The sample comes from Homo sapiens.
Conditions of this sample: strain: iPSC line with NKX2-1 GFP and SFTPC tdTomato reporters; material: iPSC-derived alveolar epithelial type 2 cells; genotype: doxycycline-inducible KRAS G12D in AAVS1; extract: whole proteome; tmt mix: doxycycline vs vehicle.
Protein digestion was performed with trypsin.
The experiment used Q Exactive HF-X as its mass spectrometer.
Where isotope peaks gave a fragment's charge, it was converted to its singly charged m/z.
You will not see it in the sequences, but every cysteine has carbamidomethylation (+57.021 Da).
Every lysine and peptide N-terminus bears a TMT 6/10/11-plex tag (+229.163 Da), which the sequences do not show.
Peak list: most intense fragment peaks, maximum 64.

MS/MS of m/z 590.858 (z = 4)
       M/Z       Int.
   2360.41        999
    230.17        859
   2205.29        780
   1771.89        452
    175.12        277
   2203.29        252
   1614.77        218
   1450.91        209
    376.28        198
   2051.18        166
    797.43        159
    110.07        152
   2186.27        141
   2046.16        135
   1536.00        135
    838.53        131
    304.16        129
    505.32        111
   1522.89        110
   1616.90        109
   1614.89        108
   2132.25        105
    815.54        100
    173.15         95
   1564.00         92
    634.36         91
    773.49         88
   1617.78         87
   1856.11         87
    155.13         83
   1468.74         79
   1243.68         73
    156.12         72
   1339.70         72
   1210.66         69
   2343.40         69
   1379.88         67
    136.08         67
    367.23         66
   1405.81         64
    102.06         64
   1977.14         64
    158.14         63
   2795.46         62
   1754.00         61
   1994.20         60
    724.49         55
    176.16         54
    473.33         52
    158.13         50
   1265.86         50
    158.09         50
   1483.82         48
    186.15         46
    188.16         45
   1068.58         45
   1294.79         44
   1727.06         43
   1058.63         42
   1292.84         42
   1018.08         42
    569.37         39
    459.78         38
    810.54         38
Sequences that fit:
- HKNPKTGIYEEK [99%]
Molecular formula: C96[13C]16H182N22[15N]4O28
Theoretical neutral mass: 2359.4035 Da
Explained intensity: 46%
Backbone bonds with an ion: 9 of 11
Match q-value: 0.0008
Species: Homo sapiens
Neutral mass: 2359.403 Da
Interpreted peaks: y1 (376.28), y2 (505.32), y3 (634.36), y4 (797.43), y7 (1068.58), y9 (1522.89), y11 (1994.20), b1 (367.23), b2 (724.49), b3 (838.53), b5 (1292.84), b7 (1450.91), b8 (1564.00), b9 (1727.06), b10 (1856.11), b4-NH3 2+ (459.78), b8-H2O 2+ (773.49), a3 (810.54), a8 (1536.00), p (2360.41), imm E (102.06), imm H (110.07), imm Y (136.08), whole tag (230.17)